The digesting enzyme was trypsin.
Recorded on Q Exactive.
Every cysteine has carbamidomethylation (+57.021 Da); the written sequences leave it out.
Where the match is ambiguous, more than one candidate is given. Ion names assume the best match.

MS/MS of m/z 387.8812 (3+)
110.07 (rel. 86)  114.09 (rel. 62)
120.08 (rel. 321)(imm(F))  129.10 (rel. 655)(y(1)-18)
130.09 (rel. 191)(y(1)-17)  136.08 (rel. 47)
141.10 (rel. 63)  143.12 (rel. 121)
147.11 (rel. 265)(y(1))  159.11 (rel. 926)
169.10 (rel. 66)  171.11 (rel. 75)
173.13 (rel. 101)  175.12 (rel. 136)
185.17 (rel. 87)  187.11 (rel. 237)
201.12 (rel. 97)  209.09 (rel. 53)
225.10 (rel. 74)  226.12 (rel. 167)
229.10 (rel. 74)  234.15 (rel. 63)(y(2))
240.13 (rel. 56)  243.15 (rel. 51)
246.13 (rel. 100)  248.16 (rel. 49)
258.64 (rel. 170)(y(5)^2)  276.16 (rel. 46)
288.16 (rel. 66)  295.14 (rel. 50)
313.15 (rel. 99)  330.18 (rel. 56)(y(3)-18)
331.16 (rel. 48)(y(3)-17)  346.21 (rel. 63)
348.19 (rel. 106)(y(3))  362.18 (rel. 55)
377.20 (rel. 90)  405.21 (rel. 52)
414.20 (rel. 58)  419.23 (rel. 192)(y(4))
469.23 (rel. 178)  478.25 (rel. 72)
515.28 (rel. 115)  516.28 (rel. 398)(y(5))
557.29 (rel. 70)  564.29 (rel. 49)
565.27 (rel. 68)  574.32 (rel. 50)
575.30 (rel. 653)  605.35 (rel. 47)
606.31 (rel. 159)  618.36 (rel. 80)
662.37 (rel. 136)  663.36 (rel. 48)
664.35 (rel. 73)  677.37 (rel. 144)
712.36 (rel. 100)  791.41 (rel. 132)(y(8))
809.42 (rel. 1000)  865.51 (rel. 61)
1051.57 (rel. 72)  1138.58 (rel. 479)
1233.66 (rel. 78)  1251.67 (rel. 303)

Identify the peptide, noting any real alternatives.
1. LKEAGFPANSK 0.99
Further peaks fit a co-eluting peptide: LSVLSNKPHPTTEK [z=4] - b(2) 201.12, y(2) 276.16, y(3) 377.20, y(4) 478.25, y(5) 575.30, y(6) 712.36, y(7) 809.42, y(11) 1251.67